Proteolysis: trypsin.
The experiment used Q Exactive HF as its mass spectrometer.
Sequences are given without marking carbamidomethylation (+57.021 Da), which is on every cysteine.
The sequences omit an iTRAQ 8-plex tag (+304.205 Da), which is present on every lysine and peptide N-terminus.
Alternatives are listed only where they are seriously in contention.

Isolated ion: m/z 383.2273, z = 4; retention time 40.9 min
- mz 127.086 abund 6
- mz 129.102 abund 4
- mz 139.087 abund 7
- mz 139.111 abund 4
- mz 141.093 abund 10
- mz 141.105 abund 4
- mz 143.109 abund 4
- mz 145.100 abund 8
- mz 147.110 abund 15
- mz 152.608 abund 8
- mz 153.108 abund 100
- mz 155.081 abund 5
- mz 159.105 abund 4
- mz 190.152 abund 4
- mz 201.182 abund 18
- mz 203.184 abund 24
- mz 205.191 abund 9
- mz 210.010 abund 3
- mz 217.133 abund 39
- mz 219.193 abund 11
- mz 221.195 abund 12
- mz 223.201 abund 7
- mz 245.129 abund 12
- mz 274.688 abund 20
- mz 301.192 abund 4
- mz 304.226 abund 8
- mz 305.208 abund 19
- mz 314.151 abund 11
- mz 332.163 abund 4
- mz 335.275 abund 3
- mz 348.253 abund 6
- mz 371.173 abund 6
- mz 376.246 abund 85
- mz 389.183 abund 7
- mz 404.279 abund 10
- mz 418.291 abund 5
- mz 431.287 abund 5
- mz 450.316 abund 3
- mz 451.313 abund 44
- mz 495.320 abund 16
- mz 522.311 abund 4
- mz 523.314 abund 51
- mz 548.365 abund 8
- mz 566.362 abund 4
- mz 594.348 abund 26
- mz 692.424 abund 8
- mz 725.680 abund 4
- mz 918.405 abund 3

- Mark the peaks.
  451.313 y1 +K, 548.365 y2 +P, 274.688 y2++, 692.424 y4 +SG, 376.246 b1 +A, 523.314 b2 +F, 594.348 b3 +A, 348.253 a1, 495.320 a2, 305.208 cleaved tag

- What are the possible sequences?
  1. AFAPFSGPK, 99%

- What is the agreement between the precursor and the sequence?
  Computed m/z 383.2289, giving -4.1 ppm error.

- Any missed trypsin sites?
  No.